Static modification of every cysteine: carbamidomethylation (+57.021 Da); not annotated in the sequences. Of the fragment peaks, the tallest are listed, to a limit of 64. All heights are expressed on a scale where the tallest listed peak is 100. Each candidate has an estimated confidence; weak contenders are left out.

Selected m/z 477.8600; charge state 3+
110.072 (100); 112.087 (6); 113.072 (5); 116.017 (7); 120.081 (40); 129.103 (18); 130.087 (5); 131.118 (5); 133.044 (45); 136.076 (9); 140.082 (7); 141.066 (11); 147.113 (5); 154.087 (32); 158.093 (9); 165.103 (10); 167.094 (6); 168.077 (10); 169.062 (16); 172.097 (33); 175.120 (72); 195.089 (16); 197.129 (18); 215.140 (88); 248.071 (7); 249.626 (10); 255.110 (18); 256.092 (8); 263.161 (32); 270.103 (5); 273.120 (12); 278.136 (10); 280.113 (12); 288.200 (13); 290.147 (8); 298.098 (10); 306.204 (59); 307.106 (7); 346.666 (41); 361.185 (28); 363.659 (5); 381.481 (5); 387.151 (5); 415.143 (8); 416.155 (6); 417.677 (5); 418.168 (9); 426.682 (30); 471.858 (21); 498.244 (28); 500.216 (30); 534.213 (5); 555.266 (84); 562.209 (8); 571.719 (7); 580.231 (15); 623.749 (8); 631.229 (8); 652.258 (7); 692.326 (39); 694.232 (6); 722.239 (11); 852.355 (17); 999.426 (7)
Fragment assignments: 175.120 y1, 290.147 y2, 361.185 y3, 498.244 y4, 249.626 y4^2+, 555.266 y5, 278.136 y5^2+, 692.326 y6, 346.666 y6^2+, 852.355 y7, 426.682 y7^2+, 999.426 y8, 500.216 y8^2+, 580.231 y9^2+, 623.749 y10^2+, 652.258 y11^2+, 273.120 b3, 571.719 b10^2+, 417.677 y7-H2O^2+, 418.168 y7-NH3^2+, 168.077 b2-H2O, 169.062 b2-NH3, 255.110 b3-H2O, 256.092 b3-NH3, 415.143 b4-H2O, 562.209 b5-H2O, 722.239 b6-H2O, 158.093 a2, 471.858 parent-H2O^3+, 167.094 internal-HG-CO, 195.089 internal-HG, 248.071 internal-SC, 270.103 internal-CH-CO, 298.098 internal-CH, 110.072 Imm-H, 112.087 Imm-R-NH3, 120.081 Imm-F, 133.044 Imm-C(cam)
Putative IDs:
1. QGSCFCHGHADR (confidence 99%)
Modified residues: only the fixed ones; Elemental formula: C56H82N22O19S2; Precursor mass error: +1.0 ppm; Explained intensity: 66%; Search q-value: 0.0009; From protein: Laminin subunit beta-3 (LAMB3, Q13751); Species: Homo sapiens; Residues whose order the peaks leave open: none

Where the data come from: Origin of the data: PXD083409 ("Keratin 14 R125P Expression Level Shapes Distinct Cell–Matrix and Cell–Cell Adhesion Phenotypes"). The sample under study is from Homo sapiens. Conditions of this sample: material: integrin adhesion complexes from keratinocytes; time: 72 h culture; extract: DTBP-crosslinked integrin adhesion complex isolation, in-gel trypsin digestion. The protease used was trypsin. MS/MS acquired on Q Exactive HF.